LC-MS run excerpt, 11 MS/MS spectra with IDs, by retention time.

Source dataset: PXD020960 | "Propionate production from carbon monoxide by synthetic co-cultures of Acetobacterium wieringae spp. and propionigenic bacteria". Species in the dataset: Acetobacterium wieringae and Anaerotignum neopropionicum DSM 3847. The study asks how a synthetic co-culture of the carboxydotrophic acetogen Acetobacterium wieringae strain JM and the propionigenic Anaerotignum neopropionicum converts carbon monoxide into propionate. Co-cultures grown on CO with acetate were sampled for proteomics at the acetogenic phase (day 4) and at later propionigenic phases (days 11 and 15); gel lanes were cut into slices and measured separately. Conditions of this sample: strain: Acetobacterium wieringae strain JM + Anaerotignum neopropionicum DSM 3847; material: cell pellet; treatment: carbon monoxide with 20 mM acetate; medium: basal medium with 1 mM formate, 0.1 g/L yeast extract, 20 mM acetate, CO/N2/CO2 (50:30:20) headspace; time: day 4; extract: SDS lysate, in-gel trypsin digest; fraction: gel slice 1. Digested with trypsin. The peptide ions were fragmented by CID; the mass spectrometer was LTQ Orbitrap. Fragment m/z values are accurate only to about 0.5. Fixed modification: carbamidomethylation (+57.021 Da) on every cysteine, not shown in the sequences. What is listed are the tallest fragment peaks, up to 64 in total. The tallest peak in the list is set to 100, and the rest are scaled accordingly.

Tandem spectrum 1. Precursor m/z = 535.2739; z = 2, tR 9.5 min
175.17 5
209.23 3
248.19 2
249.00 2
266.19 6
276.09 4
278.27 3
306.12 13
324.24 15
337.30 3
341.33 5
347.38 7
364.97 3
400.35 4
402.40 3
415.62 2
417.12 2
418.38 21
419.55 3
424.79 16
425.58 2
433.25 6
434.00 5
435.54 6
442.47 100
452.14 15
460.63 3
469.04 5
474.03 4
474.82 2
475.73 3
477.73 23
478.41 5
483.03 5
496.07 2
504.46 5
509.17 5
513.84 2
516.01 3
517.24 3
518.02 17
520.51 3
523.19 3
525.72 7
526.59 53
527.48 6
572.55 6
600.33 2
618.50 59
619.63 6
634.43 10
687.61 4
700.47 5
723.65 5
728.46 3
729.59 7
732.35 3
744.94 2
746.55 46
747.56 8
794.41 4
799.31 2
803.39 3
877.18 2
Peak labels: y1 175.17, y3 347.38, y4 418.38, y6 618.50, y7 746.55, y8^2+ 442.47, y9^2+ 477.73, b3 324.24, b4 452.14, b8 794.41, y4-H2O 400.35, b3-H2O 306.12, b6-H2O 634.43, parent-H2O^2+ 526.59, y4 isotope 419.55, y6 isotope 619.63, y7 isotope 747.56
Suggested sequence: DAHQSIAATR - 99%

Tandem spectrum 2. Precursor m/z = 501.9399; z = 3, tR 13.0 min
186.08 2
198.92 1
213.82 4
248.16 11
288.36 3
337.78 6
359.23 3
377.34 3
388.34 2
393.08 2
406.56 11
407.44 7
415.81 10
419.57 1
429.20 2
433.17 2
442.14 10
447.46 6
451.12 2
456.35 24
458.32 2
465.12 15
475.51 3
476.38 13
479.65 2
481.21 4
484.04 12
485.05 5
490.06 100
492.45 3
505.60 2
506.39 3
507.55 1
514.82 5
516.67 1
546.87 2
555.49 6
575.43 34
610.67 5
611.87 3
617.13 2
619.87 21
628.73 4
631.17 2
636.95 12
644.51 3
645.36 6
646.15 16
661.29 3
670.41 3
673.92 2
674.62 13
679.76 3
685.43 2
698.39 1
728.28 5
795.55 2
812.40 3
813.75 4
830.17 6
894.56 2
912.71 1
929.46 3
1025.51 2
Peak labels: y2 248.16, y3 377.34, y4 476.38, y5 575.43, y5^2+ 288.36, y6 674.62, y6^2+ 337.78, y12^2+ 646.15, b8^2+ 415.81, b9 929.46, b10^2+ 514.82, y3-H2O 359.23, y12-H2O^2+ 636.95, b8-H2O 812.40, b9-H2O^2+ 456.35, b12-H2O^2+ 619.87, b9^2+ or y9-H2O^2+ 465.12
Suggested sequence: NVKDTNGTVVVETK - 99%

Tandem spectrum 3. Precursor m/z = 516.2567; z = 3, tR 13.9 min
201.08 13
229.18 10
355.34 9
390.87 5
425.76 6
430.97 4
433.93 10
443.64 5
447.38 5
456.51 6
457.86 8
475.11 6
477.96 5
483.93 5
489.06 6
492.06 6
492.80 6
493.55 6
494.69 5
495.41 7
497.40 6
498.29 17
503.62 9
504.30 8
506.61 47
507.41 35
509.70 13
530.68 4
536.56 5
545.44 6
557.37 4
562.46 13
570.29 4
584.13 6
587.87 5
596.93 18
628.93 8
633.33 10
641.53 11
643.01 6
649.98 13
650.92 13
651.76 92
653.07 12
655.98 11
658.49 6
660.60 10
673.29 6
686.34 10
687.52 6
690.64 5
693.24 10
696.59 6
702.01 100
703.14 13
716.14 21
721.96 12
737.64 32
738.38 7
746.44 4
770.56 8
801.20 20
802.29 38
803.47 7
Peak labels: y4 447.38, y5 562.46, y6 633.33, y7^2+ 390.87, y11^2+ 596.93, b3 355.34, b8^2+ 457.86, b9^2+ 493.55
Suggested sequence: KILGPEEM(+15.99)ADNASR - 90%

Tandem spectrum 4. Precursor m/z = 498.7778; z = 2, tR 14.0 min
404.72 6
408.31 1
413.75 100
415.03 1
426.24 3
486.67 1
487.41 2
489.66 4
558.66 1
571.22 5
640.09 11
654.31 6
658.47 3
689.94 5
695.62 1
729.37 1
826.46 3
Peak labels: y7 571.22, y8 658.47, y10 826.46, y10^2+ 413.75, b5 426.24, y10-H2O^2+ 404.72
Suggested sequence: GLPASPGAAAGK - 90%

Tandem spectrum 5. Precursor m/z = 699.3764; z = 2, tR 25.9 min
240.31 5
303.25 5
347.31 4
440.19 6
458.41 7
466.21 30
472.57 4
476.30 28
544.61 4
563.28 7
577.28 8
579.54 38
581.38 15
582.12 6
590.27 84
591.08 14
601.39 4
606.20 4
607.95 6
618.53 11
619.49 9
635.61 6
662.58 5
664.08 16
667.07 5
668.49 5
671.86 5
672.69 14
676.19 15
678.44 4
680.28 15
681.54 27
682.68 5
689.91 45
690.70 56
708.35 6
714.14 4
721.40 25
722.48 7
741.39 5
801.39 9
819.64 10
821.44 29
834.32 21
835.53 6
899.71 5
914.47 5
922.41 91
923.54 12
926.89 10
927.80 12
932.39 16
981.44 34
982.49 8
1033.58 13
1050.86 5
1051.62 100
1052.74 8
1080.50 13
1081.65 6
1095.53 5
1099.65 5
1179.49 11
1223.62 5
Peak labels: y2 303.25, y3 466.21, y4 579.54, y5 708.35, y6 821.44, y7 922.41, y8 1051.62, y9 1179.49, y9^2+ 590.27, y10^2+ 664.08, b3 347.31, b4 476.30, b5 577.28, b7 819.64, b8 932.39, b9 1095.53, b10 1223.62, y8-H2O 1033.58, y9-H2O^2+ 581.38, b7-H2O 801.39, b8-H2O 914.47, parent-H2O^2+ 690.70, y7 isotope 923.54, y8 isotope 1052.74
Suggested sequence: AFKETLELYQR - 99%

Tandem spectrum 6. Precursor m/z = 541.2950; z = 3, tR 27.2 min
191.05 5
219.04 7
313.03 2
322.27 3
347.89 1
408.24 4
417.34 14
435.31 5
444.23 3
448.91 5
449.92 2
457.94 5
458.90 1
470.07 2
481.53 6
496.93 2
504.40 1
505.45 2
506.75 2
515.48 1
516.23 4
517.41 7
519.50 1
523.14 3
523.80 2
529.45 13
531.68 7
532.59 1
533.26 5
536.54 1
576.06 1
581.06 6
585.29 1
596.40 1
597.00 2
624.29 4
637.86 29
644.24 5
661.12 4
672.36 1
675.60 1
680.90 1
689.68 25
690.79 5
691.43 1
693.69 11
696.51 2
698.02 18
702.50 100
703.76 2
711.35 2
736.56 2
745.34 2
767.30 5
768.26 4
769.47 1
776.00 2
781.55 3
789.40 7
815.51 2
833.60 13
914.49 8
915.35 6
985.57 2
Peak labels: y3 435.31, y6 736.56, y7 833.60, y8^2+ 481.53, y11^2+ 581.06, y12^2+ 637.86, y13^2+ 702.50, y14^2+ 776.00, b2 219.04, b5 533.26, b8 789.40, b10 985.57, y13-H2O^2+ 693.69, b5-NH3 516.23, a2 191.05, y7^2+ or y3-H2O 417.34
Suggested sequence: AFENAGAKPVTTIFR - 99%

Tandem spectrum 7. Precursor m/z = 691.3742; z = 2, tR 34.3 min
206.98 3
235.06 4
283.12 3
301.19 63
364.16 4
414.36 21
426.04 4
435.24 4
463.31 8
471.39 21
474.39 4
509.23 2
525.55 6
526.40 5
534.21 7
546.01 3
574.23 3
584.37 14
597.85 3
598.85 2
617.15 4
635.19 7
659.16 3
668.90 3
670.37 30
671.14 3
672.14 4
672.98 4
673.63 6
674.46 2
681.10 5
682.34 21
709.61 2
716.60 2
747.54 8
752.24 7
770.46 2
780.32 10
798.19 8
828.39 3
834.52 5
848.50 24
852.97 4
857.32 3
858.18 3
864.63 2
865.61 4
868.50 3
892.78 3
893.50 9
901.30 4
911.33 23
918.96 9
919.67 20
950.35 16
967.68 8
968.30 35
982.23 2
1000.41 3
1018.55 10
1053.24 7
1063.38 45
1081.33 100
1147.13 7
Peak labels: y3 301.19, y4 414.36, y5 471.39, y6 584.37, y7 747.54, y8 848.50, y9 919.67, y10 1018.55, b2 235.06, b3 364.16, b4 463.31, b5 534.21, b6 635.19, b7 798.19, b8 911.33, b9 968.30, b10 1081.33, y3-H2O 283.12, b6-H2O 617.15, b7-H2O 780.32, b8-H2O 893.50, b9-H2O 950.35, b10-H2O 1063.38, a2 206.98, a4 435.24, parent-H2O^2+ 682.34
Suggested sequence: YAEVATYLGLPGK - 99%

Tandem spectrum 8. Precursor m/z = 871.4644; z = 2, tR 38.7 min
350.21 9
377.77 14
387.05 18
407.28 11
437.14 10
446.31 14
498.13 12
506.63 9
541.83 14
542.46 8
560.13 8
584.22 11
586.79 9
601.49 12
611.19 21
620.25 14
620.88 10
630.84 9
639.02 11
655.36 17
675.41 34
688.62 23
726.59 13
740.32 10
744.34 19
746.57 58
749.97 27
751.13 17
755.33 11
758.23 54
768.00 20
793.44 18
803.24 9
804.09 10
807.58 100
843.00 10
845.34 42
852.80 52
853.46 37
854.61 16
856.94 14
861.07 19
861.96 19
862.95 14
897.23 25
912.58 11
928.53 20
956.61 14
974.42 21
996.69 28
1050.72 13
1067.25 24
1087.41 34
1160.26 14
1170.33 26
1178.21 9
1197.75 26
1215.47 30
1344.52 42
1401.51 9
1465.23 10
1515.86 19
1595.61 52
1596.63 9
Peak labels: y3 446.31, y4 560.13, y5 675.41, y6 746.57, y7 845.34, y8 974.42, y9 1087.41, y10 1215.47, y11 1344.52, y12 1401.51, y13^2+ 758.23, b6 655.36, b8 897.23, b10 1067.25, b14 1595.61, b14 isotope 1596.63
Suggested sequence: IINGEQIEVADNWLK - 99%

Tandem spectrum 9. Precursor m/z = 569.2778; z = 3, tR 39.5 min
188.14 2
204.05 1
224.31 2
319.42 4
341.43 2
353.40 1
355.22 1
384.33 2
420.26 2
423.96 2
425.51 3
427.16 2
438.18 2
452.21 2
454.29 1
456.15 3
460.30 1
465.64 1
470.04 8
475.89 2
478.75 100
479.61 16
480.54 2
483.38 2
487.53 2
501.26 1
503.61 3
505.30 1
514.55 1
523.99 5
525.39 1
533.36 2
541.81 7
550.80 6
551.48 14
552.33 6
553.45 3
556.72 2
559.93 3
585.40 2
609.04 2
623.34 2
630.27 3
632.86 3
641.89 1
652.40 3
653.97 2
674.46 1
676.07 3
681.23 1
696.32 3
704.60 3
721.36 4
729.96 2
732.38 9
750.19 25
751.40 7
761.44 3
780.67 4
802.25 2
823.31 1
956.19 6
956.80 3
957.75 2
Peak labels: y8^2+ 478.75, y10^2+ 556.72, y11^2+ 630.27, y13^2+ 761.44, b7 750.19, b7-H2O 732.38, y8-H2O^2+ or y8-NH3^2+ 470.04
Suggested sequence: LADFFGVPEYSM(+15.99)SVK - 90%

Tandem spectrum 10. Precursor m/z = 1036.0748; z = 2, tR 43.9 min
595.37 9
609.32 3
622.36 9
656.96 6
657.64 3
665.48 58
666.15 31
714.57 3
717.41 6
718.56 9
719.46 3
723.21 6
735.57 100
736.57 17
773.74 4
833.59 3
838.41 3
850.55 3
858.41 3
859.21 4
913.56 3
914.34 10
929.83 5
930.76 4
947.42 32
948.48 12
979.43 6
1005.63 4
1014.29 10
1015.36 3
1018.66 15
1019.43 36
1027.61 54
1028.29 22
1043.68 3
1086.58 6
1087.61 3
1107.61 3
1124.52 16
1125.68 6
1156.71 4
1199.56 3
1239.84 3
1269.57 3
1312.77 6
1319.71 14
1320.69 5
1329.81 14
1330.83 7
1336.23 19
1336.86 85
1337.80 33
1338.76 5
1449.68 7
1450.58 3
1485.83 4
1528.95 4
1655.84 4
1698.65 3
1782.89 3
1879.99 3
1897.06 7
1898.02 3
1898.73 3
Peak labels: y5 622.36, y6 735.57, y7 850.55, y8 947.42, y11 1329.81, y11^2+ 665.48, y12^2+ 723.21, y13^2+ 773.74, b10 1124.52, b12 1336.86, b13 1449.68, b16 1782.89, b17 1897.06, y6-H2O 717.41, y6-NH3 718.56, y9-NH3 1086.58, y11-NH3 1312.77, y13-NH3 1528.95, b6-H2O 609.32, b8-NH3 838.41, b10-NH3 1107.61, b12-NH3 1319.71, b17-NH3 1879.99, y6-NH3 isotope 719.46, y6 isotope 736.57, y8 isotope 948.48, y9-NH3 isotope 1087.61, b10 isotope 1125.68, b12-NH3 isotope 1320.69, y11 isotope 1330.83, b12 isotope 1337.80, b13 isotope 1450.58, b17 isotope 1898.02
Suggested sequence: NIQGITDLIRPDISFVNR - 99%

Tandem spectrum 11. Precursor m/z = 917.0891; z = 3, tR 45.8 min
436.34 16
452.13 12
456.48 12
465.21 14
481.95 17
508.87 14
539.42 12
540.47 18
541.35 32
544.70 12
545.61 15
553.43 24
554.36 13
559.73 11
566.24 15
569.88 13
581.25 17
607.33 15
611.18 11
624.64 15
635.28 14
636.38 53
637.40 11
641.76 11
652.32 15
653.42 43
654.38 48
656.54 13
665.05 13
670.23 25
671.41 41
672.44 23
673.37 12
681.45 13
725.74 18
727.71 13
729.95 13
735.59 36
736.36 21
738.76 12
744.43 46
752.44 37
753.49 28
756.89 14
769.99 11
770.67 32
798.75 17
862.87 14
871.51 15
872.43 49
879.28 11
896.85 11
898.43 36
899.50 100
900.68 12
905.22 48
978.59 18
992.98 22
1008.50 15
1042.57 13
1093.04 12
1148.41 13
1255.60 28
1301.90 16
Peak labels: y4 436.34, y10 1008.50, b11 1255.60, b13^2+ 756.89, b15^2+ 871.51, b18^2+ 992.98, b19^2+ 1042.57, b20^2+ 1093.04
Suggested sequence: AGWVEHDAM(+15.99)EIWATQSGVVTEAMSK - 90%